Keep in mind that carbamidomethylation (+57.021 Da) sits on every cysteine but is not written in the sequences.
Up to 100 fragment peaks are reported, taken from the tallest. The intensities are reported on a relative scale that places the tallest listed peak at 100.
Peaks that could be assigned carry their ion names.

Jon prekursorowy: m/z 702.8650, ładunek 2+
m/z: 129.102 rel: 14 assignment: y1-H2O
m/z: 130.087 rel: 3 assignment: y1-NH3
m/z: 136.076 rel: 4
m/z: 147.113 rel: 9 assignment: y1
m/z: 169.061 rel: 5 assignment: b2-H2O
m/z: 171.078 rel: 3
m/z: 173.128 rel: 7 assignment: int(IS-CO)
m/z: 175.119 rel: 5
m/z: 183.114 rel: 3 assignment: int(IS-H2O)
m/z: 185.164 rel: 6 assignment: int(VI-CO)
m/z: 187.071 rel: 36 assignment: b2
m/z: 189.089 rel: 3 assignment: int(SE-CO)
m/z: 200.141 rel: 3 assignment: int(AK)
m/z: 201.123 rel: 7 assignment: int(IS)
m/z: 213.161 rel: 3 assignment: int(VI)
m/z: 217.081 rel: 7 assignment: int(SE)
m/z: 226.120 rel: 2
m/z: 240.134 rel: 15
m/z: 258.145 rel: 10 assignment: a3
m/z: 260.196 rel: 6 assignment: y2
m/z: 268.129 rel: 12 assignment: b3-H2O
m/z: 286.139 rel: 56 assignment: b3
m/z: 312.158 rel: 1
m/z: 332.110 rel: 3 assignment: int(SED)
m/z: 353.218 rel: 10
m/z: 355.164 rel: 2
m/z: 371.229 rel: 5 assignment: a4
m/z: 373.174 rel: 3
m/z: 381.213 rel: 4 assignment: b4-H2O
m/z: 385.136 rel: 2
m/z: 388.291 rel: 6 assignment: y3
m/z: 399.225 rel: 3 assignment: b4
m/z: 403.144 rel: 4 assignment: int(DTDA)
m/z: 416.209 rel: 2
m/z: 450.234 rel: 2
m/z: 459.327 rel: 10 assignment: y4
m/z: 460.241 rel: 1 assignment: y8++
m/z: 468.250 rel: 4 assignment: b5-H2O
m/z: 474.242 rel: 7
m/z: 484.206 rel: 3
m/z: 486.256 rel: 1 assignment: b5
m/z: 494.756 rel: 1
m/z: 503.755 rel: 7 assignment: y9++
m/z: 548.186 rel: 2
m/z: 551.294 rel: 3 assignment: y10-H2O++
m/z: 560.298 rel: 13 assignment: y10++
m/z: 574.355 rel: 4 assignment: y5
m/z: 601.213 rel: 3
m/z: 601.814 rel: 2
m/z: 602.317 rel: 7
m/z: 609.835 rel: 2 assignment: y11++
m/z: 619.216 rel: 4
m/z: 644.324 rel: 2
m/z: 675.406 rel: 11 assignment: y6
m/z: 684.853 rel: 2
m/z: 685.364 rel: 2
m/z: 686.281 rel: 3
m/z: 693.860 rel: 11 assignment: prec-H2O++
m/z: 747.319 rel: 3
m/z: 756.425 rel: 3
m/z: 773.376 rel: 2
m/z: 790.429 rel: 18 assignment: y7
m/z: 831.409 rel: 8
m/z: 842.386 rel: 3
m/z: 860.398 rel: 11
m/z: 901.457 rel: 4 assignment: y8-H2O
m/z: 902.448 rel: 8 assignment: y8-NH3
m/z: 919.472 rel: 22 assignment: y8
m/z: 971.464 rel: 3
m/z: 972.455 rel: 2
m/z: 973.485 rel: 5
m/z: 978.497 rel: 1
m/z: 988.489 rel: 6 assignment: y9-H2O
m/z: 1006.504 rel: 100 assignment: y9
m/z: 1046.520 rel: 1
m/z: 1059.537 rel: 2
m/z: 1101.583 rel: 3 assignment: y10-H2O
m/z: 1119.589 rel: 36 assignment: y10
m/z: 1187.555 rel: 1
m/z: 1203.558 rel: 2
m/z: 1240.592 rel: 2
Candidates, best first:
1. EGVISEDTDAKLK [very high, 99%]
Modifications: none; Monoisotopic mass: 1403.7144 Da; Precursor mass error: +0.8 ppm; Backbone bonds with an ion: 11 of 12; Protein: ATP synthase subunit alpha (ATP5A1, A0A2B4T1C4); Residues: 529-541; Protein's organism: Stylophora pistillata; Observed mass: 1403.715 Da; Stretches of unproven order: E1-G2

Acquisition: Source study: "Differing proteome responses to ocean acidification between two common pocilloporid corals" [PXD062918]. Species: Stylophora pistillata. Sample conditions: material: whole body tissue; treatment: seawater pCO2 ~940 ppm; time: 62 days; medium: seawater at 28 C; method: Q Exactive HF, label-free. Digest: trypsin. Precursor fragmentation: HCD.